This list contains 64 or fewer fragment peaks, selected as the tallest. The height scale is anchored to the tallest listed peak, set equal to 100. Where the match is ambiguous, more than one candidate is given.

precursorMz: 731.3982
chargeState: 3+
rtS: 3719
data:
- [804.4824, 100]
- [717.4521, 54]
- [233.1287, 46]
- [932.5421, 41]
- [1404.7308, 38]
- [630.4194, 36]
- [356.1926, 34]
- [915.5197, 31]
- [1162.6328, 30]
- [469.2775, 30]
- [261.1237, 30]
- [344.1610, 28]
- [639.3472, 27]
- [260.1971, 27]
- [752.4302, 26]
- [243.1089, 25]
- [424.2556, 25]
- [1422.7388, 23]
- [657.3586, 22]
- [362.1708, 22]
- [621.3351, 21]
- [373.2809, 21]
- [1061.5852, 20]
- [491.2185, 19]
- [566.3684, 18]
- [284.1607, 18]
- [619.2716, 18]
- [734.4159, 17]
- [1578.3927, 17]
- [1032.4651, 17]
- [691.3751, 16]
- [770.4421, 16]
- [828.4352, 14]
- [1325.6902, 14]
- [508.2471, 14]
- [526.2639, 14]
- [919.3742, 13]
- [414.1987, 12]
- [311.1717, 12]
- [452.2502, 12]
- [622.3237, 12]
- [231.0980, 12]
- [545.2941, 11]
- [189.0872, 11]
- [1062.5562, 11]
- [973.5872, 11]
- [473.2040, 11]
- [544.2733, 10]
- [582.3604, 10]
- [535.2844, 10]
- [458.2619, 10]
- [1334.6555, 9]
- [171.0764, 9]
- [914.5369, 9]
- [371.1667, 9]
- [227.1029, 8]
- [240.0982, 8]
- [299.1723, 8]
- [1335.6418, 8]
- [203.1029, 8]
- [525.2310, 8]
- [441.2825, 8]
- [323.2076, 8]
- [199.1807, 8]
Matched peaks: y2 = 260.1971 | y3 = 373.2809 | y6 = 630.4194 | y7 = 717.4521 | y8 = 804.4824 | y9 = 932.5421 | y10 = 1061.5852 | y11 = 1162.6328 | y12 = 1325.6902 | y13 = 1422.7388 | b2 = 189.0872 | b6 = 544.2733 | b7 = 657.3586 | b8 = 770.4421 | y9-H2O = 914.5369 | y9-NH3 = 915.5197 | y9-NH3^2 = 458.2619 | y13-H2O = 1404.7308 | b2-H2O = 171.0764 | b3-H2O = 284.1607 | b6-H2O = 526.2639 | b7-H2O = 639.3472 | b8-H2O = 752.4302 | internal-TE-CO = 203.1029 | internal-TE = 231.0980 | internal-PY-CO = 233.1287 | internal-GGQ = 243.1089 | internal-PY = 261.1237 | internal-GQL = 299.1723 | internal-PYT-H2O = 344.1610 | internal-IGGQ = 356.1926 | internal-PYT = 362.1708 | internal-PYTEQ = 619.2716
ID: STIGGQLLPYTEQSSGSIIIK
P(correct): 0.99
Calculated mass: 2191.1736 Da
Matched intensity: 67%
Bonds covered: 13 of 20
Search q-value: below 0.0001
Neutral mass: 2191.173 Da
Residues whose order the peaks leave open: S1-T2, I3-Q6, G16-I18, I20-K21

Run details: Sample from Schistosoma mansoni. Recorded for this sample: material: esophageal fragment; time: adult, 45 days after mouse infection. The peptides come from proteins digested with trypsin.